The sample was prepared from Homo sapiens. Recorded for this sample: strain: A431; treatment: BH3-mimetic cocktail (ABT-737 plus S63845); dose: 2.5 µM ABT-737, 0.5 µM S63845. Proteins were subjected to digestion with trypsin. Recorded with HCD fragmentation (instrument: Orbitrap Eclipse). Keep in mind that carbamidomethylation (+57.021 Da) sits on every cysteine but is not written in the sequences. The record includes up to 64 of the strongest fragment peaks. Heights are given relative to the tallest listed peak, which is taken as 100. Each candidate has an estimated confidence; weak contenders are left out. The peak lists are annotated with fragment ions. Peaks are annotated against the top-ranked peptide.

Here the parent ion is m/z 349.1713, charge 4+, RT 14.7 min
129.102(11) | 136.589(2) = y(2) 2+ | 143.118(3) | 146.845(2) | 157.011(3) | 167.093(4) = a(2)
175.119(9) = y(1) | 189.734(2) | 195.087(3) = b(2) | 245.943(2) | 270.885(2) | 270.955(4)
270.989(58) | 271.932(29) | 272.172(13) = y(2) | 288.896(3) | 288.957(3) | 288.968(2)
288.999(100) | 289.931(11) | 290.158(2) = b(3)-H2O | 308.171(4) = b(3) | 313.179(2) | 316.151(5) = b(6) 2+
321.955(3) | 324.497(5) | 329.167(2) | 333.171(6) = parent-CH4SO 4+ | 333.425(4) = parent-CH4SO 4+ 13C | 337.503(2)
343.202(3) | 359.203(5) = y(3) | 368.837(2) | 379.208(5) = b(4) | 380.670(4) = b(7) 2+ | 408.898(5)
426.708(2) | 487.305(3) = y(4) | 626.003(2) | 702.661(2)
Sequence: HGLAHDEM(+15.99)KSPR (secure)
Mods: oxidation on M8 | Elemental formula: C57H92N20O19S | Calculated mass: 1392.6568 Da | Error: -0.5 ppm | Intensity explained: 21% | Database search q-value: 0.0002 | Protein match: Thyroid hormone receptor-associated protein 3 (THRAP3, Q9Y2W1) | Species: Homo sapiens